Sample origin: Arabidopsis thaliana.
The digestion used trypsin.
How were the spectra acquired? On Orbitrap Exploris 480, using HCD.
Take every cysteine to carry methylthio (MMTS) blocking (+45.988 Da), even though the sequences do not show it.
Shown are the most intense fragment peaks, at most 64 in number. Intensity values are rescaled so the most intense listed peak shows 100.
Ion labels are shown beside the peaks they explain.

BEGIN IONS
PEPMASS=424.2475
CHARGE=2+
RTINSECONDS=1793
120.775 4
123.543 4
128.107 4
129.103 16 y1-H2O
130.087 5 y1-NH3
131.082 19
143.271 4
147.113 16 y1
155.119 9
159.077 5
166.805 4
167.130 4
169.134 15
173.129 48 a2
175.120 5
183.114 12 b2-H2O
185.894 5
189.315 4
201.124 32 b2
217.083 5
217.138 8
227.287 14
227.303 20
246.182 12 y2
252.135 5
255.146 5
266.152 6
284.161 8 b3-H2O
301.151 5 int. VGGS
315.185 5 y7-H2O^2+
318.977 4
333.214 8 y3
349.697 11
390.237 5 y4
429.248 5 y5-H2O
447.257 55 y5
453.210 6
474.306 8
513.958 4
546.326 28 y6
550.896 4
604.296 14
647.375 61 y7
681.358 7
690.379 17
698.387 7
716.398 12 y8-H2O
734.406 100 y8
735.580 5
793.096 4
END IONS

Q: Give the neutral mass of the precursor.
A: 846.480 Da [(m/z − 1.00728) × 2].

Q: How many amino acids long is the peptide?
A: Its length is 9 residues.

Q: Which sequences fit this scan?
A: ISTVGGSVK
Chance of being right: 0.99

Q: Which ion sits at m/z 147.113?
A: The peak at m/z 147.113 comes from y1, that is, the last residue (K), charge 1+.